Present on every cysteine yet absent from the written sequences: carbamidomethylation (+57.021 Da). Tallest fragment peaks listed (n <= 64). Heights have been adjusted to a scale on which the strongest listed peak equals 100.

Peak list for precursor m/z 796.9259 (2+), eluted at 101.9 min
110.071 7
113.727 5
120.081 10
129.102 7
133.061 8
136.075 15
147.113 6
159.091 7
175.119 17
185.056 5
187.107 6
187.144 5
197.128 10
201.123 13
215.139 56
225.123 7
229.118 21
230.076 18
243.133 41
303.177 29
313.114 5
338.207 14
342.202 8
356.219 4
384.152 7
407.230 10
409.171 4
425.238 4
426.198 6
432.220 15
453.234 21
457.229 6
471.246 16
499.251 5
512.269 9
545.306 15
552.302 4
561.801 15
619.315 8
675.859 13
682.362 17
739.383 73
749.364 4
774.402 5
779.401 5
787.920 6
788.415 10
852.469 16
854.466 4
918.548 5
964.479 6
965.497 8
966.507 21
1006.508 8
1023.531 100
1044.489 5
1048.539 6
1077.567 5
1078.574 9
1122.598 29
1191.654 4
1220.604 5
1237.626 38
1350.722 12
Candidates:
1) ELLDVGNIGHLEQR [99%]
Matched intensity: 77% | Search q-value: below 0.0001 | Protein match: 1-phosphatidylinositol 4,5-bisphosphate phosphodiesterase beta-1 (Plcb1, Q9Z1B3) | Position in protein: 88-101
Fragment annotation: 110.071 = immonium H | 175.119 = y1 | 201.123 = LD-CO internal | 215.139 = a2 | 225.123 = b2-H2O | 229.118 = LD internal | 243.133 = b2 | 303.177 = y2 | 338.207 = b3-H2O | 342.202 = LLD internal | 356.219 = b3 | 432.220 = y3 | 453.234 = b4-H2O | 471.246 = b4 | 512.269 = y9++ | 545.306 = y4 | 552.302 = b5-H2O | 561.801 = y10++ | 619.315 = y11++ | 675.859 = y12++ | 682.362 = y5 | 739.383 = y6 | 787.920 = prec-H2O++ | 788.415 = prec-NH3++ | 852.469 = y7 | 854.466 = b8 | 966.507 = y8 | 1006.508 = y9-NH3 | 1023.531 = y9 | 1048.539 = b10 | 1122.598 = y10 | 1220.604 = y11-NH3 | 1237.626 = y11 | 1350.722 = y12

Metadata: Material from Mus musculus was analysed. The digesting enzyme was trypsin. The mass spectrometer used was Q Exactive Plus, with HCD as the fragmentation method.